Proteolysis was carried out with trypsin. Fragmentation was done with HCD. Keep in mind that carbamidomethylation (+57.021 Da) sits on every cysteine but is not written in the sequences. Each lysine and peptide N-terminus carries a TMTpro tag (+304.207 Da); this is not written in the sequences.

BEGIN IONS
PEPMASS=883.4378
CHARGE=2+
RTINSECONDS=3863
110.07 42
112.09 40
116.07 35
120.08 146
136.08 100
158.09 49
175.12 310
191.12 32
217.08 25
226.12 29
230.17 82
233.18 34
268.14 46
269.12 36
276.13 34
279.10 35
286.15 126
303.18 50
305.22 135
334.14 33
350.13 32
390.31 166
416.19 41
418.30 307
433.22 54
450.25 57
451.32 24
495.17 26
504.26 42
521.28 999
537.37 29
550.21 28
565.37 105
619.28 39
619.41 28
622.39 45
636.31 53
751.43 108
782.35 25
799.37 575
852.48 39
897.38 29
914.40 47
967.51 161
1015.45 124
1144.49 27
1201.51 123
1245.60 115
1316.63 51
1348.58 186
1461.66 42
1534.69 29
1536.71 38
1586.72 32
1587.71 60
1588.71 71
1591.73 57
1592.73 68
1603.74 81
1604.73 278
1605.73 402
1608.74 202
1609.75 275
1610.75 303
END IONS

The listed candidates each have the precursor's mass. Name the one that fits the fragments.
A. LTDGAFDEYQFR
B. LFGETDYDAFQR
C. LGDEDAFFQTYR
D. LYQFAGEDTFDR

Option: B; peptide: LFGETDYDAFQR. How many b and y ions match? 5 for A, 19 for B, 3 for C and 4 for D.

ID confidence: 0.99
Marked peaks: 521.28 (y4), 799.37 (y6), 175.12 (y1), 418.30 (b1), 1348.58 (y11), 390.31 (a1), 967.51 (b6), 120.08 (imm. F), 305.22 (whole tag), 286.15 (y2-NH3), 1015.45 (y8), 1201.51 (y10), 1245.60 (b8), 751.43 (b4), 565.37 (b2), 136.08 (imm. Y), 450.25 (y3), 433.22 (y3-NH3), 636.31 (y5), 1316.63 (b9), 303.18 (y2), 158.09 (y1-NH3), 914.40 (y7), 622.39 (b3), 504.26 (y4-NH3), 112.09 (imm. R-NH3), 619.28 (y5-NH3), 852.48 (b5), 279.10 (int DY), 276.13 (int FQ), 334.14 (int FGE), 350.13 (int YDA), 897.38 (y7-NH3), 537.37 (a2), 1144.49 (y9), 495.17 (int TDYD), 782.35 (y6-NH3), 217.08 (int TD)